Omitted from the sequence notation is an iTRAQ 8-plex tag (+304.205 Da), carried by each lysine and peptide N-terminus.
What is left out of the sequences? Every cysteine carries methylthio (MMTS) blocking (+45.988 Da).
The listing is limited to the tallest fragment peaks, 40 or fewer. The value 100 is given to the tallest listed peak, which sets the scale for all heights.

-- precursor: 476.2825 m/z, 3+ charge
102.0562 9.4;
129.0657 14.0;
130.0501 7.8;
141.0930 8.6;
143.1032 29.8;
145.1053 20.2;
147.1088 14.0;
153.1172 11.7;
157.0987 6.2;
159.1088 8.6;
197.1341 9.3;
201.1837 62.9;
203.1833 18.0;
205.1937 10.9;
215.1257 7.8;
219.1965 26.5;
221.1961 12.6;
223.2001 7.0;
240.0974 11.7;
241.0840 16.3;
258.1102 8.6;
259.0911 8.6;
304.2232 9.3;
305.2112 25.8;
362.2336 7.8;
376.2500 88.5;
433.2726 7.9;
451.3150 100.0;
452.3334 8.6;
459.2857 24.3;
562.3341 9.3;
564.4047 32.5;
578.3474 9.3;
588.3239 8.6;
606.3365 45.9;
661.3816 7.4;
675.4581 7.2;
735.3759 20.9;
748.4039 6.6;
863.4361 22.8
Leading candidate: ATEEQLK
Posterior probability: 0.98
Modifications: only the fixed ones
Chemical formula: C48[13C]14H107N15[15N]2O20
Theoretical neutral mass: 1425.8289 Da
Precursor error: -2.2 ppm
Matched intensity: 50%
Backbone bonds with an ion: 5 of 6
Neutral mass: 1425.826 Da
Assigned peaks: y1 451.3150; b1 376.2500; b3 606.3365; y2 564.4047; intact tag 305.2112; b2-H2O 459.2857; b5 863.4361; b4 735.3759; a3 578.3474; b3-H2O 588.3239; EE internal 259.0911

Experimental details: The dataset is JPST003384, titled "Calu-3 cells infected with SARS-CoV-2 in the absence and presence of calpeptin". Species of origin: Homo sapiens. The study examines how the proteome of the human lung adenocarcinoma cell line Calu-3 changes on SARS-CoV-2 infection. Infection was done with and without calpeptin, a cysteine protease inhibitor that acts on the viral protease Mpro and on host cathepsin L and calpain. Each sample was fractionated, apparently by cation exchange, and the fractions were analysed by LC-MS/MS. Sample details: strain: Calu-3; material: cells. Proteins were digested with trypsin. Acquisition was done on TripleTOF 5600.